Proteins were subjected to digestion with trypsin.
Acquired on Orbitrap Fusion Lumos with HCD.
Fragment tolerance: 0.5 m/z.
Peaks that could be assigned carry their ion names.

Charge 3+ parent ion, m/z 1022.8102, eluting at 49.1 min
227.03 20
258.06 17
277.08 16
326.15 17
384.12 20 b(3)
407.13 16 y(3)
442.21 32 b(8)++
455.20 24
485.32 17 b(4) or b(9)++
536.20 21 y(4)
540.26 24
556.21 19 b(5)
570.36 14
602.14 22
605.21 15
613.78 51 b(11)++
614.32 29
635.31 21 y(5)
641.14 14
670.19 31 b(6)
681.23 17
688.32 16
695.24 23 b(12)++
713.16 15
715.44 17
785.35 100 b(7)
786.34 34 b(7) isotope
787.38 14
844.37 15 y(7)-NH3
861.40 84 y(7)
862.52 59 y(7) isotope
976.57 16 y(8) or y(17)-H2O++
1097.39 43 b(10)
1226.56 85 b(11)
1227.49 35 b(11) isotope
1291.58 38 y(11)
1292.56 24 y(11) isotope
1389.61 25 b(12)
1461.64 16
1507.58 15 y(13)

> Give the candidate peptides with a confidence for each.
1. RNLTANDPSQEYVASEGEEDPEVEFLK | 99%

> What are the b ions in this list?
b3, b5, b6, b7, b8, b10, b11 and b12.

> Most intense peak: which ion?
Peak at m/z 785.35, assigned b(7): the first 7 residues (RNLTAND), charge 1+.

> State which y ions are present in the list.
y3, y4, y5, y7, y11 and y13.